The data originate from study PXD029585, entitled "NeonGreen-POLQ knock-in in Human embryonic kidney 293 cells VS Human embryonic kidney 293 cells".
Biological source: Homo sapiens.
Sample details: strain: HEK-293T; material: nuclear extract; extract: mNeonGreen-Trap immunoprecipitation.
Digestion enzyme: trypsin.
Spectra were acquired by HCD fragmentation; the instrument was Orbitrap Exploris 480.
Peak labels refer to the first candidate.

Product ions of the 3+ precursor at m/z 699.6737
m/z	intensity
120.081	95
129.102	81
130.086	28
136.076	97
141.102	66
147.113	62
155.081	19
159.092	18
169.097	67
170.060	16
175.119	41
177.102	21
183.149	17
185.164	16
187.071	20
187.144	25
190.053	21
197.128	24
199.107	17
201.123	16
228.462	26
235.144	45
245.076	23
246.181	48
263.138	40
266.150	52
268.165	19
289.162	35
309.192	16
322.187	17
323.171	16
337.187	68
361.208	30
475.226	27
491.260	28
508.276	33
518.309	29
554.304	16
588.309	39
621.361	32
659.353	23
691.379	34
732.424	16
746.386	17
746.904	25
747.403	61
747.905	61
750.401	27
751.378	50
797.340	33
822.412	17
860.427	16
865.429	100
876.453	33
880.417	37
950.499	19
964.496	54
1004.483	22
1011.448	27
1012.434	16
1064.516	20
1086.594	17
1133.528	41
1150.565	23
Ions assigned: 147.113 = y1, 246.181 = y2, 361.208 = y3, 508.276 = y4, 621.361 = y5, 750.401 = y6, 865.429 = y7, 964.496 = y8, 1150.565 = y10, 169.097 = b2, 266.150 = b3, 337.187 = b4, 491.260 = b6, 588.309 = b7, 659.353 = b8, 746.386 = b9, 860.427 = b11, 1004.483 = b13, 1133.528 = b14, 129.102 = y1-H2O, 130.086 = y1-NH3, 141.102 = a2, 309.192 = a4, 155.081 = int PG, 187.071 = int GE, 245.076 = int DE, 323.171 = int PAPG, 120.081 = Imm-F
Potential peptides:
* APPAPGPASGGSGEVDELFDVK | 0.95
Modifications: none | Theoretical neutral mass: 2096.0062 Da | Mass error: -3.3 ppm | Matched intensity: 52% | Source protein: Coatomer subunit epsilon (COPE, O14579) | Position in protein: 2-23 | Observed mass: 2095.999 Da